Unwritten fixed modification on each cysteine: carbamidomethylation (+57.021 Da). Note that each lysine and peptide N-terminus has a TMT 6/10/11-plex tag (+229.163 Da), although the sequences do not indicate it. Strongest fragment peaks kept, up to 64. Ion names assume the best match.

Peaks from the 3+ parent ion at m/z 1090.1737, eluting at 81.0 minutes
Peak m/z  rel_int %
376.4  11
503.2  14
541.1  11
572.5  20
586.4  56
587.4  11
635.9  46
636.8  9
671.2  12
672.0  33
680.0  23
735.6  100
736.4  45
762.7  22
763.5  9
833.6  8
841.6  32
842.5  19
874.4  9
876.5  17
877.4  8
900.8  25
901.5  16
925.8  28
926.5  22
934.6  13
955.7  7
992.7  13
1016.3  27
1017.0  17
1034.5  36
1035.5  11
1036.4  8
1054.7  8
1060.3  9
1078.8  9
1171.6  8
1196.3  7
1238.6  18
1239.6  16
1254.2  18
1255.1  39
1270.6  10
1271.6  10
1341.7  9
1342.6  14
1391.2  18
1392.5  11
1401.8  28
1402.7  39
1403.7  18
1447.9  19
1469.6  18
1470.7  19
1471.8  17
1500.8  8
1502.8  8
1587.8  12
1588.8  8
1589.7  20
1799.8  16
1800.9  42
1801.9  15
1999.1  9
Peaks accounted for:
376.4 y1
762.7 y4
1078.8 y7
1238.6 y8
1401.8 y9
1500.8 y10
1587.8 y11
1799.8 y13
900.8 y13^2
1999.1 y15
503.2 b2
874.4 b6
1034.5 b7
1171.6 b8
586.4 b8^2
1270.6 b9
635.9 b9^2
1341.7 b10
1469.6 b11
735.6 b11^2
841.6 b13^2
934.6 b15^2
1016.3 b16^2
1254.2 b20^2
955.7 y14-18^2
925.8 b15-18^2
763.5 y4 isotope
1035.5 b7 isotope
1239.6 y8 isotope
1271.6 b9 isotope
1470.7 b11 isotope
1588.8 y11 isotope
Peptide matches:
* CIGPGCCHVAQPDSVYCSNDCILK, probability 99%
PTMs: only the fixed ones; Monoisotopic mass: 3267.5009 Da; Matched intensity: 53%; Backbone bonds with an ion: 14 of 23; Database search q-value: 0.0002; Measured neutral mass: 3267.499 Da; Residues the ladder does not order: C1-I2, G3-C6, P12-D13, S18-D20, C21-L23

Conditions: The sample was prepared from Homo sapiens. Conditions of this sample: fraction: 2. Protein cleavage by trypsin. Mass spectrometer Orbitrap Fusion Lumos, fragmentation CID. Fragment masses are of low resolution, good to about 0.5 m/z.